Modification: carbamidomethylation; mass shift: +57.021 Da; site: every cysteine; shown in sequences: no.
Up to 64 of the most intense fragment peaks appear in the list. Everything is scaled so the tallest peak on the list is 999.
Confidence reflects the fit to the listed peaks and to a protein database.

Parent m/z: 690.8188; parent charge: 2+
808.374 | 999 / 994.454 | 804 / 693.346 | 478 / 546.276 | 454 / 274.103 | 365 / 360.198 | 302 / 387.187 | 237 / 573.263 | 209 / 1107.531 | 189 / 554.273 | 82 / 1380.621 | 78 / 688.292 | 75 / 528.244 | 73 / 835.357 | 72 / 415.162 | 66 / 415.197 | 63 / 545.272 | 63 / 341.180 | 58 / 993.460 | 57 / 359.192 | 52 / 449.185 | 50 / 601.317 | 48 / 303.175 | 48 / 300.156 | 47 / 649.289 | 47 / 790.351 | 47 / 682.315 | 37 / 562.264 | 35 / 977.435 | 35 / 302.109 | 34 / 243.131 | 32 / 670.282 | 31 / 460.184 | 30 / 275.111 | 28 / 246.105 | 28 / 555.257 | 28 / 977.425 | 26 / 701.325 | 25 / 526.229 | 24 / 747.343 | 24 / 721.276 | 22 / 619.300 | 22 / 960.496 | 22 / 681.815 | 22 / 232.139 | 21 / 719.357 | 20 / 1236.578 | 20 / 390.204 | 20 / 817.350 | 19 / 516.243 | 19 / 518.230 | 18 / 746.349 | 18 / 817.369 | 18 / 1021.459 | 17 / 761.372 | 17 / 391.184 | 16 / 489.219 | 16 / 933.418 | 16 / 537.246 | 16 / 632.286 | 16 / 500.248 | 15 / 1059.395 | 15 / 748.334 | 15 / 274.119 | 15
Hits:
#1 SGELWDFWGAGR, confident, 99%
Calculated monoisotopic mass: 1379.6258 Da
Intensity explained: 84%
Bond coverage: 9 of 11
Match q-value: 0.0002
Source protein: TonB-dependent outer membrane receptor ChvT (chvT, A0A0H3CCA6)
Taxon: Caulobacter vibrioides
Neutral mass: 1379.623 Da
Annotation:
808.374 | 999 "y7" / 994.454 | 804 "y8" / 693.346 | 478 "y6" / 546.276 | 454 "y5" / 274.103 | 365 "b3" / 360.198 | 302 "y4" / 387.187 | 237 "b4" / 573.263 | 209 "b5" / 1107.531 | 189 "y9" / 554.273 | 82 "y9^2+" / 1380.621 | 78 "precursor" / 688.292 | 75 "b6" / 528.244 | 73 "?" / 835.357 | 72 "b7" / 415.162 | 66 "?" / 415.197 | 63 "internal LWD" / 545.272 | 63 "y9-H2O^2+" / 341.180 | 58 "?" / 993.460 | 57 "?" / 359.192 | 52 "a4" / 449.185 | 50 "?" / 601.317 | 48 "?" / 303.175 | 48 "y3" / 300.156 | 47 "internal GEL" / 649.289 | 47 "?" / 790.351 | 47 "y7-H2O" / 682.315 | 37 "precursor-NH3^2+" / 562.264 | 35 "internal LWDF" / 977.435 | 35 "?" / 302.109 | 34 "?" / 243.131 | 32 "internal EL" / 670.282 | 31 "b6-H2O" / 460.184 | 30 "?" / 275.111 | 28 "?" / 246.105 | 28 "a3" / 555.257 | 28 "b5-H2O" / 977.425 | 26 "y8-NH3" / 701.325 | 25 "?" / 526.229 | 24 "?" / 747.343 | 24 "?" / 721.276 | 22 "?" / 619.300 | 22 "?" / 960.496 | 22 "?" / 681.815 | 22 "precursor-H2O^2+" / 232.139 | 21 "y2" / 719.357 | 20 "?" / 1236.578 | 20 "y10" / 390.204 | 20 "?" / 817.350 | 19 "b7-H2O" / 516.243 | 19 "?" / 518.230 | 18 "?" / 746.349 | 18 "?" / 817.369 | 18 "?" / 1021.459 | 17 "?" / 761.372 | 17 "?" / 391.184 | 16 "?" / 489.219 | 16 "y8-NH3^2+" / 933.418 | 16 "?" / 537.246 | 16 "?" / 632.286 | 16 "?" / 500.248 | 15 "?" / 1059.395 | 15 "?" / 748.334 | 15 "?" / 274.119 | 15 "?"

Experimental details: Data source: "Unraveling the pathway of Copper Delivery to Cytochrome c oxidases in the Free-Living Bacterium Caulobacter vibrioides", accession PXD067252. The specimen is from Caulobacter vibrioides NA1000. The sample: strain: NA1000; material: whole cells. The proteins underwent trypsin digestion. The peptides were measured on timsTOF Pro.